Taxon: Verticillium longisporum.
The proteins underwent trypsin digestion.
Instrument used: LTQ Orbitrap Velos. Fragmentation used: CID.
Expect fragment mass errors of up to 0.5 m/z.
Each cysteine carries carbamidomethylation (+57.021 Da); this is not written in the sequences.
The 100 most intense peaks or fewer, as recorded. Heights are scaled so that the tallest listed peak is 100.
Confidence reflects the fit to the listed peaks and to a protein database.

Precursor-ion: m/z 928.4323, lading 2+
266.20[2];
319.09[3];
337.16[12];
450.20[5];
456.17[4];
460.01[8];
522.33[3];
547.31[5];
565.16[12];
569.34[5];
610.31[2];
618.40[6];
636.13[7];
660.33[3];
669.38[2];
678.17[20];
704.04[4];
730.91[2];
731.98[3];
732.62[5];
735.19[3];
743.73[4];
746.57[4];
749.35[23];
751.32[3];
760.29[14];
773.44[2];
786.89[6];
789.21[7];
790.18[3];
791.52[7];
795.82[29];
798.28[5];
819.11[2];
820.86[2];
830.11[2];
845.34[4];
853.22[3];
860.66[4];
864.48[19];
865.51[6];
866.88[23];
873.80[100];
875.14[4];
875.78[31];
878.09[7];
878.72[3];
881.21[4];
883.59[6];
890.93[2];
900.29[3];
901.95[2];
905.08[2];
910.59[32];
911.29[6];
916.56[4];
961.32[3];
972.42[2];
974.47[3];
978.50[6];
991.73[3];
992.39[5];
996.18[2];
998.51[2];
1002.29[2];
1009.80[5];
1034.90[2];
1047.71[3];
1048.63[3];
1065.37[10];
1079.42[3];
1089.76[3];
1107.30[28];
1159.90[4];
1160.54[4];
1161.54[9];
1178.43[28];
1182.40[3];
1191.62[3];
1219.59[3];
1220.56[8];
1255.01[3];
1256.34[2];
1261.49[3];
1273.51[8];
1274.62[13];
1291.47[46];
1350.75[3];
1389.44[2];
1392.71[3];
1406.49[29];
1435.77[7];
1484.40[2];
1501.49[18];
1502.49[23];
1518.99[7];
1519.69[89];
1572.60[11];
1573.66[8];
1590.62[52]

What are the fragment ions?
y3	337.16
y4	450.20
y5	565.16
y6	678.17
y9	992.39
y10	1107.30
y11	1220.56
b4	522.33
b5	636.13
b6	749.35
b7	864.48
b8	978.50
b9	1065.37
b10	1178.43
b11	1291.47
b12	1406.49
b13	1519.69
b14	1590.62
y3-H2O	319.09
b8-NH3	961.32
b10-H2O	1160.54
b10-NH3	1161.54
b11-H2O	1273.51
b11-NH3	1274.62
b12-NH3	1389.44
b13-H2O	1501.49
b13-NH3	1502.49
b14-H2O	1572.60
b7 isotope	865.51

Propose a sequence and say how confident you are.
FICTNLDNSLLDIACS - very strong, 99%

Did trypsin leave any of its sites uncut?
Zero.

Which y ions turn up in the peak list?
y3, y4, y5, y6, y9, y10 and y11.